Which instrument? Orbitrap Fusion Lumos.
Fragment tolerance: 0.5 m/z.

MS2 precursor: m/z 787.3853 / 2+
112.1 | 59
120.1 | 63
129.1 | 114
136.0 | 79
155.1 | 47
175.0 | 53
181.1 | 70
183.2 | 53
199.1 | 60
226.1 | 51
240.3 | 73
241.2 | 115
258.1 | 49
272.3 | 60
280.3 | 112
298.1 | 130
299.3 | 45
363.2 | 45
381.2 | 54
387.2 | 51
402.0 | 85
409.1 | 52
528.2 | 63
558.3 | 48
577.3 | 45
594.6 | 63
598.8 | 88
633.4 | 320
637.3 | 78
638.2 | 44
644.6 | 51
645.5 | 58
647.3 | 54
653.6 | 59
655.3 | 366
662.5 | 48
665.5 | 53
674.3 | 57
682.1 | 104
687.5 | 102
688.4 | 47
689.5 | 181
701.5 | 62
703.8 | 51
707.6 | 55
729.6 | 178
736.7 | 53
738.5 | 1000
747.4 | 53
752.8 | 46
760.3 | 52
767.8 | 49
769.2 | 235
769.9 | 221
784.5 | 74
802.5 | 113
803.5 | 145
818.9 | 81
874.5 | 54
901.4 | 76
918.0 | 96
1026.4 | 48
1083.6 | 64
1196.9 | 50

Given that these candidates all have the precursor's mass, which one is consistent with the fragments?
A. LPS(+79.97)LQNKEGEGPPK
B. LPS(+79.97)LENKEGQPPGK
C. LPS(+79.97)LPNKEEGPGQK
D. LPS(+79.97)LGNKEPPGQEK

Answer D: LPS(+79.97)LGNKEPPGQEK.

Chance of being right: 0.99
Identified fragments: y1-H2O (129.1); a2 (183.2); y2-H2O (258.1); b3-H3PO4 (280.3); y3-NH3 (387.2); y5 (558.3); y11++ (598.8); y12-H3PO4++ (633.4); y6-H2O (637.3); y6 (655.3); b13-H3PO4++ (665.5); y13-H3PO4++ or y12++ (682.1); precursor-H3PO4++ (738.5); y7 (784.5); b8-H2O (901.4); y9 (1026.4); y10 (1083.6)